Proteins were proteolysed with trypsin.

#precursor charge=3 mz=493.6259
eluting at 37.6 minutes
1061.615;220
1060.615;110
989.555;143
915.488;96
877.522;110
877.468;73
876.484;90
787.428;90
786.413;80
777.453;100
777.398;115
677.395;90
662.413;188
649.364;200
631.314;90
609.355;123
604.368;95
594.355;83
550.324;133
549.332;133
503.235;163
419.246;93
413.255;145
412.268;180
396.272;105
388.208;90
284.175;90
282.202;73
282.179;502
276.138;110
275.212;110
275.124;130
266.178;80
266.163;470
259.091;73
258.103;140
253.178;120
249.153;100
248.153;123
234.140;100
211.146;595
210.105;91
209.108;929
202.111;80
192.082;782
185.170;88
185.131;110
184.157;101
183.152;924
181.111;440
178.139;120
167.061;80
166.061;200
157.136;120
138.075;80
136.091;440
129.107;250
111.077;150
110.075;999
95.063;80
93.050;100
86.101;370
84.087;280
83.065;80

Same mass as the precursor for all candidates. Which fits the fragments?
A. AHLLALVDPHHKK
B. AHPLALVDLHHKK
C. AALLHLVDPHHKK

Answer: B (AHPLALVDLHHKK). In terms of matched b and y ions, the counts are 4 for A, 10 for B and 3 for C.

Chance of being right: 99%
Fragment annotation: {"immonium H": 110.075, "immonium H isotope": 111.077, "y1-H2O": 129.107, "a2": 181.111, "b2": 209.108, "y2": 275.212, "y3": 412.268, "b4": 419.246, "y4": 549.332, "y5": 662.413, "y6": 777.453, "y7": 876.484, "y8": 989.555, "y9": 1060.615}